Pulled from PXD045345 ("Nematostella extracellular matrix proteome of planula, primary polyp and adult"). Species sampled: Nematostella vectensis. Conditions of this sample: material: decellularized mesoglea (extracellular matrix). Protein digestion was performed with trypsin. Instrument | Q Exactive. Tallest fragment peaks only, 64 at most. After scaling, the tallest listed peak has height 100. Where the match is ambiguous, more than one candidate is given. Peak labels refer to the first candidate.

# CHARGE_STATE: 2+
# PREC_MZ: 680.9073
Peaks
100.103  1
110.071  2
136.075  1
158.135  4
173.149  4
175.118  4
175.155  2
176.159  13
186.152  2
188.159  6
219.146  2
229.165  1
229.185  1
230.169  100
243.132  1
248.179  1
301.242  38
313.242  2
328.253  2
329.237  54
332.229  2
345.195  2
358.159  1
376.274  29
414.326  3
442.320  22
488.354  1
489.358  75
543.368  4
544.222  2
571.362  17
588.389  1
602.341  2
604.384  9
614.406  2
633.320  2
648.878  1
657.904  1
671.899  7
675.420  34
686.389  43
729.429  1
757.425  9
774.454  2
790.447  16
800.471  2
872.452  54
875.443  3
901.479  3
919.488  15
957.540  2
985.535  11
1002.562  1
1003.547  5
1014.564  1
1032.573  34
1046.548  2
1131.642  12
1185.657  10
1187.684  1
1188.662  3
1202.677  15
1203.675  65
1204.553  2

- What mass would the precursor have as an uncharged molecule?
  Take the m/z, subtract 1.00728, multiply what remains by 2, and you get 1359.800 Da.

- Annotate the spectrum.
  376.27 y1 +K[TMT6plex], 489.36 y2 +L, 604.38 y3 +D, 675.42 y4 +A, 790.45 y5 +D, 919.49 y6 +E, 1032.57 y7 +L, 329.24 b1 +[TMT6plex]-V, 442.32 b2 +L, 571.36 b3 +E, 686.39 b4 +D, 757.43 b5 +A, 872.45 b6 +D, 985.54 b7 +L, 901.48 y6-H2O, 1014.56 y7-H2O, 301.24 a1, 414.33 a2, 543.37 a3, 729.43 a5, 957.54 a7, 671.90 precursor-H2O²⁺, 243.13 LE internal, 358.16 LED internal, 230.17 whole tag

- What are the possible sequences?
    [TMT6plex]-VLEDADLK[TMT6plex] (prob. 99%)

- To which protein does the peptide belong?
  Endoplasmic reticulum chaperone BIP (NEMVEDRAFT_v1g216823, A7SSL5), residues 349 to 356.